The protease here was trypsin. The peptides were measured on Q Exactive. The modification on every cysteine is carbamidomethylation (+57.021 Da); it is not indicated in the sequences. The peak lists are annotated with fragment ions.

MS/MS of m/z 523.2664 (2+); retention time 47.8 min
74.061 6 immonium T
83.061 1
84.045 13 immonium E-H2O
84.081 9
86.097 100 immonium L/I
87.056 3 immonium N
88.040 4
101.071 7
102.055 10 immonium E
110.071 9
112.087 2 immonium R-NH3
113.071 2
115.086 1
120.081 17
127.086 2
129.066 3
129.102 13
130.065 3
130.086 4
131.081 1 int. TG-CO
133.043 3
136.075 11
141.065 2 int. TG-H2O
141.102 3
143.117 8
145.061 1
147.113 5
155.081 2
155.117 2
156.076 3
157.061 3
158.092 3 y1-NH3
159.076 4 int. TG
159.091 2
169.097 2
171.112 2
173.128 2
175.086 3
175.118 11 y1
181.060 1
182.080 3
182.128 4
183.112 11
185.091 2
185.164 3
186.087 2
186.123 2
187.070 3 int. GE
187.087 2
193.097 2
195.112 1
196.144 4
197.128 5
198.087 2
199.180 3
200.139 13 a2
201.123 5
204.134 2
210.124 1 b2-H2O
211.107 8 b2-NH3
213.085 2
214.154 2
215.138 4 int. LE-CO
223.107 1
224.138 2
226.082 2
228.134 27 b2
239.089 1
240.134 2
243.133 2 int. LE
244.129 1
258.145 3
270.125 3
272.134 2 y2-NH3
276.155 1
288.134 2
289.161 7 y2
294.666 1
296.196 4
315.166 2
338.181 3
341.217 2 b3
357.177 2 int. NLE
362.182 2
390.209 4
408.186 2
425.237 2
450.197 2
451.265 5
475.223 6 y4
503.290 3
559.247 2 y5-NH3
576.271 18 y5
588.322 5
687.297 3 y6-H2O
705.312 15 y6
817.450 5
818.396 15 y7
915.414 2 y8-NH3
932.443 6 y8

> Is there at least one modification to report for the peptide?
None to report.

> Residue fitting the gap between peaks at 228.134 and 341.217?
The match is leucine or isoleucine (L/I): gap 113.083, residue mass 113.084.

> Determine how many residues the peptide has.
9 amino acid residues.

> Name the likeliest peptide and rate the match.
INLETGENR
P(correct): 0.99
Also possible: none in contention

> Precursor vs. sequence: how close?
Expected m/z 523.2673; deviation -1.7 ppm.

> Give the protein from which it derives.
Prolow-density lipoprotein receptor-related protein 1 isoform X1 (lrp1aa, A0AC58GRC7), residues 2099 to 2107; it is shared, with other genes numbering 1.

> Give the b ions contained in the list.
b2 and b3.